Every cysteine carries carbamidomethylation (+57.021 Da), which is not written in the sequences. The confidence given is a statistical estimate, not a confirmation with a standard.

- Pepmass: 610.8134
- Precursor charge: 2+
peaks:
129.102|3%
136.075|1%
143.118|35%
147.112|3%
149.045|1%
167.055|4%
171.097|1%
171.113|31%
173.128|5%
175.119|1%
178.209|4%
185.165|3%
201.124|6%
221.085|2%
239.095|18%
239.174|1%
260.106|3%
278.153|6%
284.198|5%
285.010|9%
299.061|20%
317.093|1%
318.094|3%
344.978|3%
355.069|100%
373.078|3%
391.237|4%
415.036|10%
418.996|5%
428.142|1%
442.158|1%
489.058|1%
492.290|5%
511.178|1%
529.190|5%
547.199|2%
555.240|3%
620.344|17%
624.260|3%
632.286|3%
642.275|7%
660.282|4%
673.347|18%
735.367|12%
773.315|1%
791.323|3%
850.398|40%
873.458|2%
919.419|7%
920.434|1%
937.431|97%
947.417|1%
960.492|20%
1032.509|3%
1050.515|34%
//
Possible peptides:
1) AVISN(deam)DGATIMK (prob. 99%)
Calculated mass: 1219.6118 Da | Error: +0.3 ppm | Backbone bonds with an ion: 9 of 11 | Measured neutral mass: 1219.612 Da | Order taken from the database: A1-V2, G7-A8
Fragment assignments: {"y9": 937.431, "y8": 850.398, "a2": 143.118, "y10": 1050.515, "b2": 171.113, "y6": 620.344, "y7": 735.367, "y9-H2O": 919.419, "internal IS": 201.124, "y2": 278.153, "y4": 492.290, "internal IS-CO": 173.128, "b3": 284.198, "y3": 391.237, "y10-H2O": 1032.509, "internal SN(deam)D": 318.094, "y1": 147.112, "y1-H2O": 129.102}

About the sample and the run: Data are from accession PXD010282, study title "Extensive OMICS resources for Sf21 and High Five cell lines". Species in the dataset: Spodoptera frugiperda and Trichoplusia ni. Recorded for this sample: strain: High Five; material: cells; extract: tryptic peptides, high pH reversed-phase prefractionated; method: MaxQuant Andromeda peak list, HCD FTMS. Digestion of the proteins employed trypsin. Fragment peaks have been charge-reduced to 1+ wherever their charge could be determined.